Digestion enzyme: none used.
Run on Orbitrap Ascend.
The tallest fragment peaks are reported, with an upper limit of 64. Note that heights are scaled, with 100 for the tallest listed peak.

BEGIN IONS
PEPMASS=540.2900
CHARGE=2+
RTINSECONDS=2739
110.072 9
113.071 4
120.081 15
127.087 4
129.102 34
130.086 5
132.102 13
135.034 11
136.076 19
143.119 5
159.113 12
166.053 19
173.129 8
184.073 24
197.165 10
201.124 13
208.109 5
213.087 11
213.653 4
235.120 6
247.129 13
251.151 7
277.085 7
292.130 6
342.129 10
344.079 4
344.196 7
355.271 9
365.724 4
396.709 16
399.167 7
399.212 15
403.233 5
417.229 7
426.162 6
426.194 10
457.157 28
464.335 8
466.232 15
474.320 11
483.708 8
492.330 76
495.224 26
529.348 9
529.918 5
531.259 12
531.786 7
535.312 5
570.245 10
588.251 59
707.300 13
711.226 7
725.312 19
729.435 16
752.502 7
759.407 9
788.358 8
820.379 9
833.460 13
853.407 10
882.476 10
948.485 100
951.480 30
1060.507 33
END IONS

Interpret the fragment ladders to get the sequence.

Precursor at m/z 540.2900 and 2+, hence neutral mass 1078.565 Da.

The y series is read from the C-terminus and starts from water plus a proton (19.018):
y1 132.102: +113.084 = L/I
y2 247.129: +115.027 = D
y? 588.251: +341.122 = a stretch that the mass alone does not identify
y? 725.312: +137.061 = H
y? 951.480: +226.168 = maybe L/I + L/I
End of the y ladder to MH+: 128.09 = K

In the b series, reading runs from the N-terminus and begins at a proton (1.007):
b? 355.271: +354.264 = a stretch that the mass alone does not identify
b? 492.330: +137.059 = H
b? 833.460: +341.130 = a stretch that the mass alone does not identify
b? 948.485: +115.025 = D
The gap from the last b ion to the whole peptide (MH+, less water) is 113.08, which corresponds to L/I

So far the sequence reads K[226.168]H[341.130]DL, with masses in place of the unread parts. L is written for L/I.

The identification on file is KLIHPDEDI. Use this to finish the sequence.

226.168 = LI (calculated 226.168)
341.130 = PDE (calculated 341.122)
Its calculated mass is 1078.566 Da, and the precursor gives 1078.565.

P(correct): 0.99
Peak assignments: y1 at 132.102, y2 at 247.129, y5 at 588.251, y6 at 725.312, y8 at 951.480, b3 at 355.271, b4 at 492.330, b7 at 833.460, b7++ at 417.229, b8 at 948.485, y5-H2O at 570.245, y6-H2O at 707.300, y7-H2O at 820.379, b4-H2O at 474.320, b6-NH3++ at 344.196, b8-NH3++ at 466.232, a4 at 464.335, internal PD at 213.087, internal HP at 235.120, internal IH at 251.151, internal PDE at 342.129, internal PDED at 457.157, immonium H at 110.072